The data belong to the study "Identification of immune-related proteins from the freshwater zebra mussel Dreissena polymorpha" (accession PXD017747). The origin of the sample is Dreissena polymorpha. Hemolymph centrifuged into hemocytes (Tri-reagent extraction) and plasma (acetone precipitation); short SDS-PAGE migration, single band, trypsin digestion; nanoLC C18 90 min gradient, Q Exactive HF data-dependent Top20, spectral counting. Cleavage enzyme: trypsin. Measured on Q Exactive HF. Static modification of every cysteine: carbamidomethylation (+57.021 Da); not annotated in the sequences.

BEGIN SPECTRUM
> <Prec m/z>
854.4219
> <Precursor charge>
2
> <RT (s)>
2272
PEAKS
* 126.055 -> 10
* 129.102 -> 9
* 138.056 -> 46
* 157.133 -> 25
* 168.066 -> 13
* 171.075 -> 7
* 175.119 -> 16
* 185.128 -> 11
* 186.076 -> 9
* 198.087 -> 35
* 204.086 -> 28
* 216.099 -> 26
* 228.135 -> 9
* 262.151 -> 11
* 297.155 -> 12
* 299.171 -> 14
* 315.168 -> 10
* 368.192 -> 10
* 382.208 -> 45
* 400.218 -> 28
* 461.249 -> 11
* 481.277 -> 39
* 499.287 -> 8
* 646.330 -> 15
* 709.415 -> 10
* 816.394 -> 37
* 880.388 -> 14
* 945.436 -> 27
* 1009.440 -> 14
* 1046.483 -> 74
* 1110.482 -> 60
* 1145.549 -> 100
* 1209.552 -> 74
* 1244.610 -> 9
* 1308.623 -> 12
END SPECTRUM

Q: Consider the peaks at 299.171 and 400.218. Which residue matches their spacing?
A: Observed difference: 101.047. Matching residue: threonine (T). Residue mass: 101.048.

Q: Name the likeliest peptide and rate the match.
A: AINTVVTESM[+15.9949]GQAQSR
Estimated confidence: 99%
Could also be: none close

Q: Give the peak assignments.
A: a2 at 157.133, y1 at 175.119, b2 at 185.128, internal NT-H2O at 198.087, internal NT at 216.099, internal IN at 228.135, y2 at 262.151, internal NTV-H2O at 297.155, b3 at 299.171, internal NTV at 315.168, b4-H2O at 382.208, b4 at 400.218, y4 at 461.249, b5-H2O at 481.277, b5 at 499.287, y6 at 646.330, y8-CH4SO at 816.394, y8 at 880.388, y9-CH4SO at 945.436, y9 at 1009.440, y10-CH4SO at 1046.483, y10 at 1110.482, y11-CH4SO at 1145.549, y11 at 1209.552, y12 at 1308.623